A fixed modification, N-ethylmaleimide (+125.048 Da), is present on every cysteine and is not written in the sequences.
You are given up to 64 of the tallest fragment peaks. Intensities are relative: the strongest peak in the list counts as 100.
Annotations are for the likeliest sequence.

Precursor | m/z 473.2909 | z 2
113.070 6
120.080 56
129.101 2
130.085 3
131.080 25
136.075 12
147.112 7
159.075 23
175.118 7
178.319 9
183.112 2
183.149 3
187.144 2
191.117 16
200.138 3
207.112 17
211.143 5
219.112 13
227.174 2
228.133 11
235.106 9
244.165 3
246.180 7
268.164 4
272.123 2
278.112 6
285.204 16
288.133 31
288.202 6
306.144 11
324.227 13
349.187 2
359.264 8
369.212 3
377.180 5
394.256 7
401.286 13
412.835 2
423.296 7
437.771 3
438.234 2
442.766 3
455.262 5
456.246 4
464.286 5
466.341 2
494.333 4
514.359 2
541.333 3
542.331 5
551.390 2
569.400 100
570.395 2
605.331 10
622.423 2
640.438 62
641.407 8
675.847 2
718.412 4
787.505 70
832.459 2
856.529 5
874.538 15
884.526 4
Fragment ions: imm(F) (120.080), y1-H2O (129.101), y1-NH3 (130.085), a2 (131.080), y1 (147.112), b2 (159.075), internal PL-CO (183.149), internal FA-CO (191.117), internal SF-CO (207.112), internal PL (211.143), internal FA (219.112), internal LL (227.174), internal SF (235.106), y2 (246.180), y5(2+) (285.204), b3-H2O (288.133), b3 (306.144), internal PLL (324.227), a4 (349.187), y3 (359.264), b4 (377.180), y7(2+) (394.256), internal PLLV (423.296), y8(2+) (437.771), prec-H2O(2+) (464.286), y5 (569.400), y6 (640.438), y7 (787.505), y8-H2O (856.529), y8 (874.538)
Best match: ASFAPLLVK
Estimated confidence: 0.99
Not ruled out: none found
PTMs: none
Theoretical neutral mass: 944.5695 Da
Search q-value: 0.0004
Measured neutral mass: 944.567 Da

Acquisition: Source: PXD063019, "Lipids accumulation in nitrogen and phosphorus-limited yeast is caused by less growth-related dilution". Organisms in this study: Yarrowia lipolytica and Rhodotorula toruloides. Experimental condition: strain: IFO0880; material: cells; method: label-free data-dependent acquisition, Orbitrap Fusion Lumos. The digesting enzyme was trypsin. The method of fragmentation was HCD.